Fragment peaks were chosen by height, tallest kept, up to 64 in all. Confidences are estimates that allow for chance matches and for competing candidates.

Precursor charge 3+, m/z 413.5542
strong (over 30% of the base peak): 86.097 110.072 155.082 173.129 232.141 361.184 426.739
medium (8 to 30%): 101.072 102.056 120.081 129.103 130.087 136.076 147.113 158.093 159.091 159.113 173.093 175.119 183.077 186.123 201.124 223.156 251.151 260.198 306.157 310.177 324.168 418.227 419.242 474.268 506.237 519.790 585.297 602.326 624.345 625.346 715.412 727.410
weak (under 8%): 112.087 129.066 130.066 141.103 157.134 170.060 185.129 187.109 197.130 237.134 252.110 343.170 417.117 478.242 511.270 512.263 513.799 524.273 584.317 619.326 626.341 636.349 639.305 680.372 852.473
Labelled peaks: [(86.097, "Imm-L/I"), (101.072, "Imm-Q"), (102.056, "a1"), (110.072, "Imm-H"), (112.087, "Imm-R-NH3"), (158.093, "y1-NH3"), (159.113, "internal-SV-CO"), (173.093, "a2"), (175.119, "y1"), (183.077, "b2-H2O"), (187.109, "internal-SV"), (223.156, "internal-HI-CO"), (232.141, "y2"), (237.134, "internal-VH"), (251.151, "internal-HI"), (306.157, "internal-SVH-H2O"), (324.168, "internal-SVH"), (343.170, "y3-H2O"), (361.184, "y3"), (418.227, "y7-NH3(2+)"), (426.739, "y7(2+)"), (474.268, "y4"), (506.237, "b5-H2O"), (519.790, "y9(2+)"), (584.317, "y5-H2O"), (585.297, "y5-NH3"), (602.326, "y5"), (619.326, "b6-H2O"), (715.412, "y6"), (852.473, "y7")]
Candidates, best first:
1. EASVHIQLEGR [99%]
Precursor mass error: -0.6 ppm
Bond coverage: 8 of 10
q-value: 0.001
Species: Homo sapiens
Observed mass: 1237.641 Da
Order not fixed by the main ion series: E1-A2, S3-V4

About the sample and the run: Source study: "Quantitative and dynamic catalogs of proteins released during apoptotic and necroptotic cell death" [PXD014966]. organism=Homo sapiens. Sample conditions: time: 7 h; method: label-free. Enzymatic digestion was performed using trypsin. Which fragmentation method? HCD.